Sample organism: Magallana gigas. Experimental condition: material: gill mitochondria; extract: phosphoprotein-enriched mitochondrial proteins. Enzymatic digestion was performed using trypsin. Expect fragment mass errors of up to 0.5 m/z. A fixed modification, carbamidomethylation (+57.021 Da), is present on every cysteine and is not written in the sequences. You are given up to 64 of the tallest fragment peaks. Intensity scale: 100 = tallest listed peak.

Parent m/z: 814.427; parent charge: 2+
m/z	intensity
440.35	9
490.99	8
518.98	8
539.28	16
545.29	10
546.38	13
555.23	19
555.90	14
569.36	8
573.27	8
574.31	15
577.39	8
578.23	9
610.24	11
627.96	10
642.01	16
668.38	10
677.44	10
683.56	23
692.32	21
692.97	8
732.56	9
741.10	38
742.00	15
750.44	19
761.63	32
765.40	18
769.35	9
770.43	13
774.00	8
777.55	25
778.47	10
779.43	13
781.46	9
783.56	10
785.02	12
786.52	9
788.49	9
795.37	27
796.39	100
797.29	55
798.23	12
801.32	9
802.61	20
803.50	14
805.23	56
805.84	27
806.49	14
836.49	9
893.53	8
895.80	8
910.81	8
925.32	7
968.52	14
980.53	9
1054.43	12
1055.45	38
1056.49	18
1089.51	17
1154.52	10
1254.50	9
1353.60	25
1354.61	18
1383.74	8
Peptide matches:
#1 FPTQVSHQESLVQK 99%
Monoisotopic mass: 1626.8366 Da
Explained intensity: 32%
Bonds covered: 9 of 13
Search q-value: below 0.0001
Assignments: 545.29 -> a5+ | 555.23 -> b5-H2O+ | 573.27 -> b5+ | 574.31 -> y5+ | 692.32 -> y12++ | 741.10 -> y13++ | 779.43 -> b7-H2O+ | 805.23 -> precursor-H2O++ | 925.32 -> b8+ | 968.52 -> y8+ | 1054.43 -> b9+ | 1055.45 -> y9+ | 1056.49 -> y9+ isotope | 1154.52 -> y10+ | 1254.50 -> b11+ | 1353.60 -> b12+ | 1354.61 -> b12+ isotope | 1383.74 -> y12+